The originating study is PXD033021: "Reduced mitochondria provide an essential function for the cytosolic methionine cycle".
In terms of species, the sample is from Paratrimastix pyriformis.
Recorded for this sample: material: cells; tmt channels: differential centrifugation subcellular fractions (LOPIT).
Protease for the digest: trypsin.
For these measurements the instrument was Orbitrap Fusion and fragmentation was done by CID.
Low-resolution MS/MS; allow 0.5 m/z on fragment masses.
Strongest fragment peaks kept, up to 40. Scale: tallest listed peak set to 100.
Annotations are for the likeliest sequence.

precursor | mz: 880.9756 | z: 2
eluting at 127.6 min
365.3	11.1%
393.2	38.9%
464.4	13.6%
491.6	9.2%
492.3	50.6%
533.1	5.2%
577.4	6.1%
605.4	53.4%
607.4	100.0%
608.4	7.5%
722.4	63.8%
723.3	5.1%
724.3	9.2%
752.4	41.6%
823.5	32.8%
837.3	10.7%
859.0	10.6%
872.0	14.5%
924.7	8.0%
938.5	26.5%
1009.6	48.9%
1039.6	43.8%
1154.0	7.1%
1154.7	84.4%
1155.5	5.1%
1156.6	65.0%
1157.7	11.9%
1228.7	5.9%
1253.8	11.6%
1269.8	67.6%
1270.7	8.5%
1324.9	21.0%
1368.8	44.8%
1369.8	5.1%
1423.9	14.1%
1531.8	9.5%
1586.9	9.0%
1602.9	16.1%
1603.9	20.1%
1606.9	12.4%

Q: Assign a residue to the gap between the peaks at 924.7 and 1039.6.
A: The two peaks differ by 114.9; this matches aspartate (D), residue mass 115.0.

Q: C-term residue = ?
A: R, that is, arginine.

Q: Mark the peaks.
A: [(607.4, "y5+"), (722.4, "y6+ +D"), (837.3, "y7+ +D"), (938.5, "y8+ +T"), (1009.6, "y9+ +A"), (1156.6, "y10+ +F"), (1269.8, "y11+ +L"), (1368.8, "y12+ +V"), (393.2, "b1+ +[+229.1629]-Y"), (492.3, "b2+ +V"), (605.4, "b3+ +L"), (752.4, "b4+ +F"), (823.5, "b5+ +A"), (924.7, "b6+ +T"), (1039.6, "b7+ +D"), (1154.7, "b8+ +D"), (1253.8, "b9+ +V"), (1324.9, "b10+ +A"), (1423.9, "b11+ +V"), (1586.9, "b12+ +Y"), (365.3, "a1+"), (464.4, "a2+"), (577.4, "a3+"), (724.3, "a4+"), (872.0, "parent-H2O++"), (608.4, "y5+ isotope"), (723.3, "y6+ isotope"), (1155.5, "b8+ isotope"), (1157.7, "y10+ isotope"), (1270.7, "y11+ isotope"), (1369.8, "y12+ isotope")]

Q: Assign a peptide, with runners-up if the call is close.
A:
1. [+229.1629]-YVLFATDDVAVYR [99%]